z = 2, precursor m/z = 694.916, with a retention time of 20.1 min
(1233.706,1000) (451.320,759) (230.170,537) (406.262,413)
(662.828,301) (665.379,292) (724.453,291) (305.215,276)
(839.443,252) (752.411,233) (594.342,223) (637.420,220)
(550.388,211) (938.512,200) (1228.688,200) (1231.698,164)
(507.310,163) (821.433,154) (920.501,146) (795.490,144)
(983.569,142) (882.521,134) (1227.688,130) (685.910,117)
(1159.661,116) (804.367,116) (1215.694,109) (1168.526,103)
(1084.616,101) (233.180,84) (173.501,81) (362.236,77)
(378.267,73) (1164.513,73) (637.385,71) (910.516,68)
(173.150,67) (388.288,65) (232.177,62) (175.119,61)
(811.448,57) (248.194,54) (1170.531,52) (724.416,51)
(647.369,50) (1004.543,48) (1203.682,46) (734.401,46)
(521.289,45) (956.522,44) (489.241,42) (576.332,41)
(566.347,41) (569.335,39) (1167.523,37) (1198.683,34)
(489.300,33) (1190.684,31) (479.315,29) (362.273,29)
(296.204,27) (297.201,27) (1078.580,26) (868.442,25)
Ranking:
- (tmtpro)-TTSASSVK(tmtpro), 99%
Modifications: a TMTpro tag on the N-terminus and a TMTpro tag on K8
Calculated mass: 1387.8168 Da
Share of listed intensity explained: 55%
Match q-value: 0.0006
Protein: Microtubule-associated protein 4 (Map4, Q5M7W5)
Residues: 837-844
Protein's organism: Rattus norvegicus
Order not shown by the fragments: none
What each peak is:
305.215 → tag ion
378.267 → a1
406.262 → b1
451.320 → y1
479.315 → a2
489.300 → b2-H2O
507.310 → b2
550.388 → y2
566.347 → a3
576.332 → b3-H2O
594.342 → b3
637.385 → a4
637.420 → y3
647.369 → b4-H2O
665.379 → b4
685.910 → parent-H2O++
724.416 → a5
724.453 → y4
734.401 → b5-H2O
752.411 → b5
795.490 → y5
811.448 → a6
821.433 → b6-H2O
839.443 → b6
882.521 → y6
910.516 → a7
920.501 → b7-H2O
938.512 → b7
983.569 → y7

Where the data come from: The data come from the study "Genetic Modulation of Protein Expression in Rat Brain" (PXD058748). Material from Rattus norvegicus was analysed. Sample conditions: material: whole brain. The proteins had been digested by trypsin. Mass spectrometer: Orbitrap Fusion. Fragmentation method: HCD.